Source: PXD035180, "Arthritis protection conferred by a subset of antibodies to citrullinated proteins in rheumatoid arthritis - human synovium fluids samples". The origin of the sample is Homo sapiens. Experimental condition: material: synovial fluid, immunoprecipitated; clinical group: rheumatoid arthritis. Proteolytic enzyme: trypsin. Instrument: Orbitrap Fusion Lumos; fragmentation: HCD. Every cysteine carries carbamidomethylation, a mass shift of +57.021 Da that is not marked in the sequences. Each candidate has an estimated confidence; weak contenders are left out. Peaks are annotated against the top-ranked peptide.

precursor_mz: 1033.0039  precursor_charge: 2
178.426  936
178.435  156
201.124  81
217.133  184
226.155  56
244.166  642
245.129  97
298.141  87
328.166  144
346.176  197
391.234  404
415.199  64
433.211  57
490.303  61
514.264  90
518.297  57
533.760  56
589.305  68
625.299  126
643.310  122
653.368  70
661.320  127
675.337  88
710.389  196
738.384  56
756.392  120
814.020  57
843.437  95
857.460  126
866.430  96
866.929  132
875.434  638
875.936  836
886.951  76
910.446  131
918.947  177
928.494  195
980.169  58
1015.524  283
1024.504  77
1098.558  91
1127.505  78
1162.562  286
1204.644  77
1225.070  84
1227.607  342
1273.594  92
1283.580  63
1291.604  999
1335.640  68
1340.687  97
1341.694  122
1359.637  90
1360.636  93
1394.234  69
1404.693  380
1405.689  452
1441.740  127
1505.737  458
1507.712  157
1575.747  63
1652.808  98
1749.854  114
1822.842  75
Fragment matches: {"201.124": "a2+", "217.133": "int. PF-CO", "226.155": "y2-H2O+", "244.166": "y2+", "245.129": "int. PF", "298.141": "b3-H2O+", "328.166": "int. PFT-H2O", "346.176": "int. PFT", "391.234": "y3+", "433.211": "int. SPFT", "490.303": "y4+", "643.310": "b6-H2O+", "653.368": "y5+", "661.320": "b6+", "710.389": "y6+", "756.392": "b7-H2O+", "843.437": "y15-CH4SO++", "857.460": "y7+", "866.430": "y15-H2O++", "866.929": "y15-NH3++", "875.434": "y15++", "875.936": "y15++ iso1", "886.951": "y16-CH4SO++", "918.947": "y16++", "928.494": "y8+", "1015.524": "y9+", "1098.558": "y10-CH4SO+", "1162.562": "y10+", "1227.607": "y11-CH4SO+", "1273.594": "y11-H2O+", "1291.604": "y11+", "1340.687": "y12-CH4SO+", "1341.694": "y12-CH4SO+ iso1", "1404.693": "y12+", "1405.689": "y12+ iso1", "1441.740": "y13-CH4SO+", "1505.737": "y13+", "1652.808": "y14+", "1749.854": "y15+"}
Ranking:
1. EVSPFTIEM[Oxidation]SAFGYVFPK	0.99
Monoisotopic mass: 2063.9914 Da; Mass error: +0.9 ppm; Share of listed intensity explained: 75%; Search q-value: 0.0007; Protein: Apolipoprotein B-100 (APOB, P04114); Protein's organism: Homo sapiens; Observed mass: 2063.993 Da; Cleavage: one end was not made by the enzyme; Order not fixed by the main ion series: E1-V2, P17-K18